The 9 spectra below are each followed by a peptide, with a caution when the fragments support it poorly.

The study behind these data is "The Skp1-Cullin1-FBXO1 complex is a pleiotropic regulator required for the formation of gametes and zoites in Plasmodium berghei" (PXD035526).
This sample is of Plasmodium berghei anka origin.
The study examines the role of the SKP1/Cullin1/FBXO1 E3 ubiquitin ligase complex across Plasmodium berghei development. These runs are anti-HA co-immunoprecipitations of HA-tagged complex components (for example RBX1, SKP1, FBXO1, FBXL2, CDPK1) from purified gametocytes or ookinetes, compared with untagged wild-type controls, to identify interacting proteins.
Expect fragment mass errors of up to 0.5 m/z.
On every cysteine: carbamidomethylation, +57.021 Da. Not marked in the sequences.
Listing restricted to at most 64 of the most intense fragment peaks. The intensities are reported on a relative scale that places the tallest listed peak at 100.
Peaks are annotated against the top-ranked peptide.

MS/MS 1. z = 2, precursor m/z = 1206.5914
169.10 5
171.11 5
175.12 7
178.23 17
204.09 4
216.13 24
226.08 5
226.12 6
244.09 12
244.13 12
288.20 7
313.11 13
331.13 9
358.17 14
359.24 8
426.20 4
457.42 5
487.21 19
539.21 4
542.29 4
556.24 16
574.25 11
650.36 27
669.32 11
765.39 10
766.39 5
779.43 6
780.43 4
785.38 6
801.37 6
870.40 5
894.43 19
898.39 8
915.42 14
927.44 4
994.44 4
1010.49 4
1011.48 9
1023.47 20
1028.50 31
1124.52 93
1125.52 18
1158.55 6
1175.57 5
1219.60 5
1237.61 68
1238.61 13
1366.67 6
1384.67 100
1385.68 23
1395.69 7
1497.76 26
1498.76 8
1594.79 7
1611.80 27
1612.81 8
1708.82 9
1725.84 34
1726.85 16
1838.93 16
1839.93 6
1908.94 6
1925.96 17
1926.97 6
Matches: none found

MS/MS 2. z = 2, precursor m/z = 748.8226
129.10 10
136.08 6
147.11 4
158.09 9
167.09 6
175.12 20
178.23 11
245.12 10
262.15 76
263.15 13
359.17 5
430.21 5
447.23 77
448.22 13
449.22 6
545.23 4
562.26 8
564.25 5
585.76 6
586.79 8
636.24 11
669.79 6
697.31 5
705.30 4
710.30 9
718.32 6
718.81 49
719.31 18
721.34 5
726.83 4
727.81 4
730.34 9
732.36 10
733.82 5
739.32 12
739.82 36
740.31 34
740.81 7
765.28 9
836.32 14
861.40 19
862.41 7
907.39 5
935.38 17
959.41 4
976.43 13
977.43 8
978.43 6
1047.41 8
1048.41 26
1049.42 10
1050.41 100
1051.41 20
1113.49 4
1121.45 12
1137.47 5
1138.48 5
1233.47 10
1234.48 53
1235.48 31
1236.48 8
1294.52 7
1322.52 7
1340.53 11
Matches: unknown

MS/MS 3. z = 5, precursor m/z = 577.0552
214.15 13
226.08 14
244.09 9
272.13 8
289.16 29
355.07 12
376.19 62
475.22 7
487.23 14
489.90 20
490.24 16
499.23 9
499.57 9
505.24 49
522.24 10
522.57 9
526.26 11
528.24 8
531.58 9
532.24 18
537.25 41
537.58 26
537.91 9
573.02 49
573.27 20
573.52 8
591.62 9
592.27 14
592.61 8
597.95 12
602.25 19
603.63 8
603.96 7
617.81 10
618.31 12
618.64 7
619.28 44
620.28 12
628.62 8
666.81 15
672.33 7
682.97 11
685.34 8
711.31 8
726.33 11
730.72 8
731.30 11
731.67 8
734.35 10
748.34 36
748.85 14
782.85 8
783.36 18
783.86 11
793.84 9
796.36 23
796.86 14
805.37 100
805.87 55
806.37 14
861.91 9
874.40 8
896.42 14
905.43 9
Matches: unknown

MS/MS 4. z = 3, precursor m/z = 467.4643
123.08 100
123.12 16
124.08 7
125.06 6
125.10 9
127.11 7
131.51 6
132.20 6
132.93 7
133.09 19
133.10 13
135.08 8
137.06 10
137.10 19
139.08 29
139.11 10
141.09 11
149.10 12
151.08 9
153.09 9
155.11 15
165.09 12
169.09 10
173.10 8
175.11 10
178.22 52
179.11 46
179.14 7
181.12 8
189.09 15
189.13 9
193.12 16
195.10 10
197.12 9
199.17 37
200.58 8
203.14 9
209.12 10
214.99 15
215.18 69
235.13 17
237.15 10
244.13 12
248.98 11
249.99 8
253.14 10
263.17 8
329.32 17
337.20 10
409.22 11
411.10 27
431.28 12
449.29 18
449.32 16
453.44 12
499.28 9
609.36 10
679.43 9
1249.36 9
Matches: no reliable match

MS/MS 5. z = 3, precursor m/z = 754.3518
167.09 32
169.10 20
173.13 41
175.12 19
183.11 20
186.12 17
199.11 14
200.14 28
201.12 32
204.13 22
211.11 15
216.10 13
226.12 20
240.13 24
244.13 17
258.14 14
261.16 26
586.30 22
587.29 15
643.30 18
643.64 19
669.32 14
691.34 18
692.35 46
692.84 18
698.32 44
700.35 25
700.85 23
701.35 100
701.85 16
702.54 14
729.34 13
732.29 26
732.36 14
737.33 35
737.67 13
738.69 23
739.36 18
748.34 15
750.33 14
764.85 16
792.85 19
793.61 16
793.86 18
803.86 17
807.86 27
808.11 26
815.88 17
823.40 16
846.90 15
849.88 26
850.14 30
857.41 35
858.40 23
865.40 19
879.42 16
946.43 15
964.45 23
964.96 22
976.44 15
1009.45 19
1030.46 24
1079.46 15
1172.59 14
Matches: unknown

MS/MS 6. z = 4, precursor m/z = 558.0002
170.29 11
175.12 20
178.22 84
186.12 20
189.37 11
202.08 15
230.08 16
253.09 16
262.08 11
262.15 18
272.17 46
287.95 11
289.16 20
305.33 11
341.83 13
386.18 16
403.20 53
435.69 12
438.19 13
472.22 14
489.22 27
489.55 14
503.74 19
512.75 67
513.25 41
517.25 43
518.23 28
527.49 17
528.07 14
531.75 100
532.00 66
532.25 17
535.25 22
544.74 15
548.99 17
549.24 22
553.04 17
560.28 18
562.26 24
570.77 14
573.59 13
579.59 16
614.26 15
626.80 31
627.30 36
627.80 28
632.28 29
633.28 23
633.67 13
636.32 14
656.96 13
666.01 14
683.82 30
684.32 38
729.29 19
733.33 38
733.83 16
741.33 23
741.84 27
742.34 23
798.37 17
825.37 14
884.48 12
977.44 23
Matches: unassigned

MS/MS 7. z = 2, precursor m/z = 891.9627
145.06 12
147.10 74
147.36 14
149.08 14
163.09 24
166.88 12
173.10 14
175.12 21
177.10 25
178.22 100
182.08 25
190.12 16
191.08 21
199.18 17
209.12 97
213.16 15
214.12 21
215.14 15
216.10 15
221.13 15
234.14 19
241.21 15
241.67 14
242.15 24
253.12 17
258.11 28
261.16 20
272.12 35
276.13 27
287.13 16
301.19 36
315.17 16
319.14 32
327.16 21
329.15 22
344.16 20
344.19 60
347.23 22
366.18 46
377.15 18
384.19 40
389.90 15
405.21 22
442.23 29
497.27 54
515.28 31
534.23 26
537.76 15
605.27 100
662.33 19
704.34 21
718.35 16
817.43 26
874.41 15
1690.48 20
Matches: no reliable match

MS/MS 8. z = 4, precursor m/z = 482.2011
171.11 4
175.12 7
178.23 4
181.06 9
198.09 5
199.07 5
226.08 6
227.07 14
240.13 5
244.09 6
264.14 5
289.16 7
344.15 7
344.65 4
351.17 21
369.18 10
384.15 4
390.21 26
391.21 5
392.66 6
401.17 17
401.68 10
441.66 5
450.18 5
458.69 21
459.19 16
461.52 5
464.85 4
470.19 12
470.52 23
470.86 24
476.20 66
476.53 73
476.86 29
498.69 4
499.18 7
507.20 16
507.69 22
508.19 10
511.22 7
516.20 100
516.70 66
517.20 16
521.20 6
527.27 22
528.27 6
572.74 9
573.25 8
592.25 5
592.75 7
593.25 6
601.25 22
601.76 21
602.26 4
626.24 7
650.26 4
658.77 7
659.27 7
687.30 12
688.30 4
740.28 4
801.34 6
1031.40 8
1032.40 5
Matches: not identified

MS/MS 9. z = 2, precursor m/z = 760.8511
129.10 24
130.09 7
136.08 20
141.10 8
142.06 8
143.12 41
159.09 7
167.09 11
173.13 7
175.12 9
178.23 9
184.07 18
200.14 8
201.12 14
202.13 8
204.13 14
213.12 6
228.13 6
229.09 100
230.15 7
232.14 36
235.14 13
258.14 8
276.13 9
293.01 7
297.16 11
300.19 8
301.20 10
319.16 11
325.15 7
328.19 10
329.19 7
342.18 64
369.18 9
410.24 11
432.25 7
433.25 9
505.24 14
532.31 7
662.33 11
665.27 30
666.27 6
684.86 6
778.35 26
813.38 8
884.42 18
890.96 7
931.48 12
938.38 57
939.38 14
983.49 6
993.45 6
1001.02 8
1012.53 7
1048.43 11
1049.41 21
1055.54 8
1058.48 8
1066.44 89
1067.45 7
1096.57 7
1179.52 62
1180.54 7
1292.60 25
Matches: not identified